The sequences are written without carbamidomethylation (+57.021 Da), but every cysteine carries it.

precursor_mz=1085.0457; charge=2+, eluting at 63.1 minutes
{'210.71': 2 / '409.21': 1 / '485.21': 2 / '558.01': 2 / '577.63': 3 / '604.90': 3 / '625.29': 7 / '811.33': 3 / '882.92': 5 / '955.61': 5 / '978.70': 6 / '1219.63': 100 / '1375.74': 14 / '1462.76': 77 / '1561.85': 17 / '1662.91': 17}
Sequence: NQYTTVSGVPVAVLDSEYAR, 0.90
PTMs: none
Calculated monoisotopic mass: 2168.0750 Da
Matched intensity: 82%
Backbone bonds with an ion: 6 of 19
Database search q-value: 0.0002
Precursor neutral mass: 2168.077 Da
Stretches of unproven order: N1-T5, G8-V9, P10-D15, S16-E17, Y18-R20
Fragment ions: 409.21: y3, 625.29: y5, 1219.63: y11, 1375.74: y13, 1462.76: y14, 1561.85: y15

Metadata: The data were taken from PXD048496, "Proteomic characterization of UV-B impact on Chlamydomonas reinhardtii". Taxon: Chlamydomonas reinhardtii. Conditions of this sample: material: cells, membrane-enriched pellet; treatment: UV-B; time: 16 h; medium: High Salt Medium. The peptides come from proteins digested with trypsin. Measured on Q Exactive HF.